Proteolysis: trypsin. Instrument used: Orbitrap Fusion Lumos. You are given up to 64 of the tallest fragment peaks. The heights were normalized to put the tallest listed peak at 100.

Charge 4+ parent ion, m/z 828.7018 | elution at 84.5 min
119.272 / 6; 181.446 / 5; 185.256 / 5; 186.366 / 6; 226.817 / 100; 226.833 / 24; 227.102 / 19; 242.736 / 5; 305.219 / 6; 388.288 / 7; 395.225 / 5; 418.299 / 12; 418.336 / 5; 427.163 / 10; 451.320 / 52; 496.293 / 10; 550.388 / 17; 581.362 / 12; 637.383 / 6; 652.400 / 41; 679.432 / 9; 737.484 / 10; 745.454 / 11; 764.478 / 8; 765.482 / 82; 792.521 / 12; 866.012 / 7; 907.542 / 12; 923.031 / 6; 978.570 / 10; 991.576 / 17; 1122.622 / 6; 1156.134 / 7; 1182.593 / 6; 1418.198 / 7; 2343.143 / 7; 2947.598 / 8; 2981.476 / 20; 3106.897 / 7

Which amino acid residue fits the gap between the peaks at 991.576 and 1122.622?
For a gap of 131.046, the match is methionine (M), with residue mass 131.040.

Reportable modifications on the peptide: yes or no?
Yes. Modification entry: a TMTpro tag on the N-terminus, a TMTpro tag on K14 and a TMTpro tag on K21.

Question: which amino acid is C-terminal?
Residue: lysine (K).

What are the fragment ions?
internal PE	227.102
b1	418.299
y1	451.320
y2	550.388
b2	581.362
b3	652.400
y3	679.432
a4	737.484
b4	765.482
y4	792.521
y5	907.542
y11++	923.031
y6	978.570
b6	991.576
b7	1122.622

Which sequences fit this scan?
(tmtpro)-IYALPEMSEEDGYK(tmtpro)VADLEVK(tmtpro) (0.99)

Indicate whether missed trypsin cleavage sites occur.
1, located after K14.

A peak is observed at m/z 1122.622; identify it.
For m/z 1122.622, the assignment is b7: the first 7 residues (IYALPEM), charge 1+.